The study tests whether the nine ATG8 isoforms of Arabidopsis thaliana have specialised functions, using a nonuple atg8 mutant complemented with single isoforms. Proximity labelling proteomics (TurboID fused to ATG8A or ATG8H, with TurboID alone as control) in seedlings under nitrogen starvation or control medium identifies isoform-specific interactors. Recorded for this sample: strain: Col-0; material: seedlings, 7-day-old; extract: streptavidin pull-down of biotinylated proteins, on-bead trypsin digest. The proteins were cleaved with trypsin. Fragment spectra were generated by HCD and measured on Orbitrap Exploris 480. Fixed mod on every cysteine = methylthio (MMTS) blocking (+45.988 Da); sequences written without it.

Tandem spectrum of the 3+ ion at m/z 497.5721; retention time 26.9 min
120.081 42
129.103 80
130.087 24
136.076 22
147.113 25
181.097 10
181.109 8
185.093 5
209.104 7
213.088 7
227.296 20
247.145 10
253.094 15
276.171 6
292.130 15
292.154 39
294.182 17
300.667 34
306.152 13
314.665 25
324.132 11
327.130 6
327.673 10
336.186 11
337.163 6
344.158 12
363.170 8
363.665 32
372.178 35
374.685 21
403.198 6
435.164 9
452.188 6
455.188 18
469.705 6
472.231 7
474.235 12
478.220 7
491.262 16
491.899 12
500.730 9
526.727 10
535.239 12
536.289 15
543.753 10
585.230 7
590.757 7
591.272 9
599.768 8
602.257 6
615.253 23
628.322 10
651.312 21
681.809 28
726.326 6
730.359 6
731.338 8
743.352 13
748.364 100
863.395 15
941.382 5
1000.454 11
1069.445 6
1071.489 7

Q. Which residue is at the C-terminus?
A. Lysine, symbol K.

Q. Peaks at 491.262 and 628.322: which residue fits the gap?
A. The match is histidine (H): gap 137.060, residue mass 137.059.

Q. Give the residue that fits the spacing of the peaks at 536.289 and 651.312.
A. The spacing comes out at 115.023. That corresponds to aspartate (D), residue mass 115.027.

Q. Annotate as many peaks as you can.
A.
147.113: y1
294.182: y2
536.289: y4
651.312: y5
748.364: y6
374.685: y6²⁺
863.395: y7
1000.454: y8
500.730: y8²⁺
1071.489: y9
681.809: y11²⁺
491.262: b4
628.322: b5
314.665: b5²⁺
743.352: b6
372.178: b6²⁺
478.220: b8²⁺
535.239: b9²⁺
129.103: y1-H2O
130.087: y1-NH3
276.171: y2-H2O
730.359: y6-H2O
731.338: y6-NH3
591.272: y10-H2O²⁺
403.198: b3-NH3
474.235: b4-NH3
306.152: b5-NH3²⁺
726.326: b6-NH3
363.170: b6-H2O²⁺
363.665: b6-NH3²⁺
469.705: b8-NH3²⁺
526.727: b9-NH3²⁺
590.757: b10-NH3²⁺
491.899: p-NH3³⁺
181.109: int AH-CO
185.093: int DP-CO
209.104: int AH
213.088: int DP
253.094: int HD
292.130: int YQ
324.132: int AHD
327.130: int PDN
337.163: int QAH
452.188: int QAHD
455.188: int PDNQ
602.257: int PDNQF
120.081: imm(F)
136.076: imm(Y)

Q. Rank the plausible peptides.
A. KYQAHDPDNQFK
Estimated probability: 99%
Other contenders: none in contention

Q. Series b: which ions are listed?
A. b4, b5, b6, b8 and b9.